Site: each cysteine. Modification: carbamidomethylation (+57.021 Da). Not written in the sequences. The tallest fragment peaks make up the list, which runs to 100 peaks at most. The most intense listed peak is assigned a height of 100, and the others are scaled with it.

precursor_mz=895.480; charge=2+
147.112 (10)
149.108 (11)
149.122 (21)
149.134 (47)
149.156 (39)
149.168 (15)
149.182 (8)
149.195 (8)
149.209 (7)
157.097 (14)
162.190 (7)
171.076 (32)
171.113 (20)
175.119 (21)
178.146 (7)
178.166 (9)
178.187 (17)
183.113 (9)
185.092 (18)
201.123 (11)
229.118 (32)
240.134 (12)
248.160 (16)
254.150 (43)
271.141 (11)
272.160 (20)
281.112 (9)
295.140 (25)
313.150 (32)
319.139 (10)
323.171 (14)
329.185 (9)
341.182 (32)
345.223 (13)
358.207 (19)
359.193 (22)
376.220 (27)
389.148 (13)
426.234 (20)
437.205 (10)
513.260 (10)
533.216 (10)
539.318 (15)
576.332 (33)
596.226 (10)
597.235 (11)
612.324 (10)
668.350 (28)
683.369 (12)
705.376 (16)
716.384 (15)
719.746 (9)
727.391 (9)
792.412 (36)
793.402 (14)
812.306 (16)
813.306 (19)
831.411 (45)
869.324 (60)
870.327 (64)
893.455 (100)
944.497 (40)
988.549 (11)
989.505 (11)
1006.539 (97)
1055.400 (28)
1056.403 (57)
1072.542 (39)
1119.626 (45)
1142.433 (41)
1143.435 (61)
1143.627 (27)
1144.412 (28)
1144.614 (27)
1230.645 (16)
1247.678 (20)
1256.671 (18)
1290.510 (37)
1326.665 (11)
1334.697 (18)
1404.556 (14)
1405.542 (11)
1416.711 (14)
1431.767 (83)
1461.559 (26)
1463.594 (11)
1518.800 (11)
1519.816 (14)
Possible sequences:
1) GLTSPSQLLTSESIQTK, 0.99
Modifications: none
Formula: C76H132N20O29
Calculated mass: 1788.9469 Da
From protein: 1-phosphatidylinositol 4,5-bisphosphate phosphodiesterase epsilon-1 (PLCE1, Q9P212)
Protein positions: 2268-2284
Observed mass: 1788.945 Da
Identified fragments:
| m/z | ion |
|---|---|
| 147.112 | y1 |
| 171.113 | b2 |
| 248.160 | y2 |
| 254.150 | b3-H2O |
| 272.160 | b3 |
| 295.140 | int(PSQ-H2O) |
| 313.150 | int(PSQ) |
| 341.182 | b4-H2O |
| 358.207 | y3-H2O |
| 359.193 | b4 |
| 376.220 | y3 |
| 426.234 | int(PSQL) |
| 539.318 | int(PSQLL) |
| 576.332 | y5 |
| 705.376 | y6 |
| 716.384 | y13++ |
| 792.412 | y7 |
| 893.455 | y8 |
| 989.505 | y9-NH3 |
| 1006.539 | y9 |
| 1119.626 | y10 |
| 1230.645 | y11-NH3 |
| 1247.678 | y11 |
| 1431.767 | y13 |
| 1518.800 | y14 |
| 1519.816 | y14 isotope |
Likely also present: LDVGNFSWGSECCTR/2 at m/z 894.38, with y1 175.119, b2 229.118, y4 596.226, y6 812.306, y7 869.324, y8 1055.400, y9 1142.433

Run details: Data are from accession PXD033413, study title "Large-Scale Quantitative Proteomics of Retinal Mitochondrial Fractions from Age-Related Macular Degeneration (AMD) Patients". The biological source of the sample is Homo sapiens. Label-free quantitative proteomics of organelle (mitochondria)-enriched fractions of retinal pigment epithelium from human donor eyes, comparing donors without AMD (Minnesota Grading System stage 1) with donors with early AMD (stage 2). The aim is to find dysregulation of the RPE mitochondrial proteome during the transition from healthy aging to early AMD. Cleavage enzyme: trypsin. Instrument of acquisition: Orbitrap Fusion Lumos.